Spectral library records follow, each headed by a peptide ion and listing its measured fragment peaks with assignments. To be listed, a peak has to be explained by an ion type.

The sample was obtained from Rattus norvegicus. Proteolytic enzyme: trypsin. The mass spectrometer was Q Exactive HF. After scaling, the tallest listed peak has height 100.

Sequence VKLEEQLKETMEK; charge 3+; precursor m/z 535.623
129.1020 -> 100 = y(1)-18
689.3488 -> 27 = y(11)(2+)
147.1124 -> 20 = y(1)
130.0863 -> 11 = y(1)-17
753.3943 -> 10 = y(12)(2+)
632.8054 -> 9 = y(10)(2+)
765.3826 -> 8 = y(6)
502.5992 -> 7 = y(12)(3+)
637.2826 -> 7 = y(5)
258.1444 -> 6 = y(2)-18
508.2431 -> 6 = y(4)
228.1700 -> 5 = b(2)
568.2887 -> 5 = y(9)(2+)
559.2829 -> 4 = y(9)-18(2+)
878.4677 -> 4 = y(7)
276.1544 -> 4 = y(2)
1135.5580 -> 3 = y(9)
623.8025 -> 3 = y(10)-18(2+)
500.2374 -> 3 = internal LEEQ
680.3458 -> 3 = y(11)-18(2+)
341.2539 -> 2 = b(3)
494.7634 -> 2 = y(8)-18(2+)
407.1969 -> 2 = y(3)
387.1486 -> 2 = internal EEQ
989.4950 -> 2 = y(8)-17
619.2698 -> 2 = y(5)-18
211.1437 -> 2 = b(2)-17
1264.6039 -> 2 = y(10)
490.2356 -> 1 = y(4)-18
369.1390 -> 1 = internal EEQ-18
372.1781 -> 1 = internal LEE
747.3765 -> 1 = y(6)-18
1118.5431 -> 1 = y(9)-17
Estimated confidence: 99%

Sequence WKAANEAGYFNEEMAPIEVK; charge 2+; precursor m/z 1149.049
585.3611 -> 100 = y(5)
298.1543 -> 41 = b(2)-17
1526.7181 -> 33 = y(13)
340.1862 -> 32 = internal PIE
656.3967 -> 30 = y(6)
1597.7567 -> 26 = y(14)
1712.7343 -> 24 = b(15)
386.2178 -> 24 = b(3)
1306.6351 -> 23 = y(11)
315.1804 -> 22 = b(2)
159.0913 -> 22 = immonium W
246.1811 -> 20 = y(2)
439.2546 -> 19 = internal PIEV
357.2131 -> 18 = y(3)-18
1982.9395 -> 18 = y(18)
375.2230 -> 15 = y(3)
1159.5685 -> 14 = y(10)
183.1490 -> 13 = internal PI-28
211.1443 -> 12 = internal PI
1840.8578 -> 12 = y(16)
787.4404 -> 11 = y(7)
1911.8826 -> 11 = y(17)
916.4802 -> 11 = y(8)
991.4656 -> 11 = b(9)
700.3406 -> 10 = b(6)
1469.6837 -> 10 = y(12)
771.3766 -> 10 = b(7)
1045.5175 -> 9 = y(9)
457.2586 -> 9 = b(4)
1726.7902 -> 9 = y(15)
1140.5436 -> 9 = p-17(2+)
1138.5259 -> 8 = b(10)
1641.6954 -> 8 = b(14)
386.1649 -> 8 = internal AANE
754.3482 -> 7 = b(7)-17
1695.7168 -> 6 = b(15)-17
1510.6670 -> 6 = b(13)
244.0917 -> 6 = internal NE
683.3162 -> 6 = b(6)-17
1140.0369 -> 6 = p-18(2+)
369.1916 -> 5 = b(3)-17
1252.5587 -> 5 = b(11)
1056.0065 -> 5 = y(19)(2+)
571.3004 -> 4 = b(5)
1709.7778 -> 4 = y(15)-17
488.3052 -> 4 = y(4)
368.2046 -> 4 = b(3)-18
567.3496 -> 4 = y(5)-18
1289.6011 -> 4 = y(11)-17
828.3961 -> 4 = b(8)
257.1251 -> 4 = internal AAN
554.2737 -> 3 = b(5)-17
2051.9282 -> 3 = b(18)
1685.7467 -> 3 = a(15) iso1
228.1700 -> 3 = y(2)-18
755.3409 -> 3 = y(13)-17(2+)
1684.7480 -> 3 = a(15)
753.3620 -> 3 = b(7)-18
1121.4949 -> 3 = b(10)-17
963.4607 -> 3 = a(9)
Estimated confidence: 99%

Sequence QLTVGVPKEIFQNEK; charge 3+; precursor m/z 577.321
120.0807 -> 100 = immonium F
129.1020 -> 63 = y(1)-18
147.1124 -> 60 = y(1)
566.8019 -> 49 = y(9)(2+)
907.4495 -> 26 = y(7)
1132.5973 -> 23 = y(9)
481.2762 -> 21 = b(5)-18
665.3232 -> 21 = y(5)
214.1546 -> 20 = a(2)
258.1441 -> 18 = y(2)-18
130.0860 -> 16 = y(1)-17
580.3430 -> 16 = b(6)-18
778.4091 -> 15 = y(6)
644.8462 -> 14 = y(11)(2+)
224.1389 -> 10 = b(2)-18
326.1688 -> 9 = b(3)-17
390.1973 -> 8 = y(3)
355.1980 -> 8 = internal PKE
1035.5439 -> 7 = y(8)
571.3166 -> 7 = p-18(3+)
468.2797 -> 6 = internal PKEI
225.1228 -> 6 = b(2)-17
744.8979 -> 6 = y(13)(2+)
694.3865 -> 5 = y(12)(2+)
242.1490 -> 5 = b(2)
325.1875 -> 5 = b(3)-18
743.4063 -> 5 = internal PKEIFQ
889.4426 -> 4 = y(7)-18
501.2323 -> 4 = y(4)-17
615.3478 -> 4 = internal PKEIF
500.2491 -> 4 = y(4)-18
254.1492 -> 3 = internal GVP
Estimated confidence: 99%